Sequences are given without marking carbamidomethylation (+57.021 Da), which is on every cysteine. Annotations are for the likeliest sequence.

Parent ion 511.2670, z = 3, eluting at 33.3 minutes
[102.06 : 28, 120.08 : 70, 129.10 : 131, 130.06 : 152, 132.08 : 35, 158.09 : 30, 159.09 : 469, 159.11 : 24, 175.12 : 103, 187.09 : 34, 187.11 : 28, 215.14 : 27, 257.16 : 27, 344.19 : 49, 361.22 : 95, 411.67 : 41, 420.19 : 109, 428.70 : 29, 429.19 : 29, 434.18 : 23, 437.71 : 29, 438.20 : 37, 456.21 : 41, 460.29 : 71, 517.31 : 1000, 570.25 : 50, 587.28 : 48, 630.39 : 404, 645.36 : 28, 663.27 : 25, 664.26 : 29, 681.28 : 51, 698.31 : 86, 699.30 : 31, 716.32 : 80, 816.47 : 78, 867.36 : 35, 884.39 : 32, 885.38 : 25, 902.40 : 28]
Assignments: 175.12 y1, 361.22 y3, 460.29 y4, 517.31 y5, 630.39 y6, 816.47 y7, 716.32 b6, 902.40 b7, 158.09 y1-NH3, 257.16 y2-NH3, 344.19 y3-NH3, 456.21 b4-H2O, 570.25 b5-H2O, 698.31 b6-H2O, 884.39 b7-H2O, 885.38 b7-NH3, 102.06 a1, 159.11 internal VS-CO, 187.11 internal VS, 159.09 imm. W
Ranking:
1) ESKENQWLGVSVR (0.99)
PTMs: none
Explained intensity: 73%
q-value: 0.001
Protein: Integrin alpha-7 (ITGA7, Q13683)

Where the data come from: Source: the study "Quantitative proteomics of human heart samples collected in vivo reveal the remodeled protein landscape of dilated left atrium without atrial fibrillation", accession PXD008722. The sample material stems from Homo sapiens. Sample conditions: material: right atrium biopsy; clinical group: mitral valve regurgitation; fraction: 2. Digestion: trypsin. For these measurements the instrument was Q Exactive and fragmentation was done by HCD.